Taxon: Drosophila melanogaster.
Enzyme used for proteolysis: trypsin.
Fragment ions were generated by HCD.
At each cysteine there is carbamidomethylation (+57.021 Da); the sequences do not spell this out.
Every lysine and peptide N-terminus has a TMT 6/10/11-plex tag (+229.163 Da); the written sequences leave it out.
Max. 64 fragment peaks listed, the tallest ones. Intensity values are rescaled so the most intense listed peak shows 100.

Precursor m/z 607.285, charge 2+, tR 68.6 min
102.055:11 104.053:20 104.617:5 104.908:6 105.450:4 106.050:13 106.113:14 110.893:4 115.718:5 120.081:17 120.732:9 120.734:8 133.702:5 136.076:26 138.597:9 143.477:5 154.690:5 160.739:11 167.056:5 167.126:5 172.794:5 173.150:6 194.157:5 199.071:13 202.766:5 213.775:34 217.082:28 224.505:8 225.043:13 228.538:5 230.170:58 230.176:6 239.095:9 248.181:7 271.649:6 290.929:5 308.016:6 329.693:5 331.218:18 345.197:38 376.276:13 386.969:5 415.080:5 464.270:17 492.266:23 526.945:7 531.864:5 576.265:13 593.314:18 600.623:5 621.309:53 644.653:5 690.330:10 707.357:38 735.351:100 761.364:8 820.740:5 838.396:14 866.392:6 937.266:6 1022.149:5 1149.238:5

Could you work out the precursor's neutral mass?
Take the m/z, subtract 1.00728, multiply what remains by 2, and you get 1212.555 Da.

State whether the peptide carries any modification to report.
None to report.

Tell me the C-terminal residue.
S, that is, serine.

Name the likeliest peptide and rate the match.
{"DFENMLES": "98%"}

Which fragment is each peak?
106.050 [y1+]; 345.197 [b1+]; 492.266 [b2+]; 621.309 [b3+]; 735.351 [b4+]; 866.392 [b5+]; 217.082 [y2-H2O+]; 464.270 [a2+]; 593.314 [a3+]; 707.357 [a4+]; 838.396 [a5+]; 102.055 [imm E]; 104.053 [imm M]; 120.081 [imm F]; 230.170 [cleaved tag]

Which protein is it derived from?
Transcription initiation factor TFIID subunit 7 (Taf7, Q9VHY5), residues 472 to 479.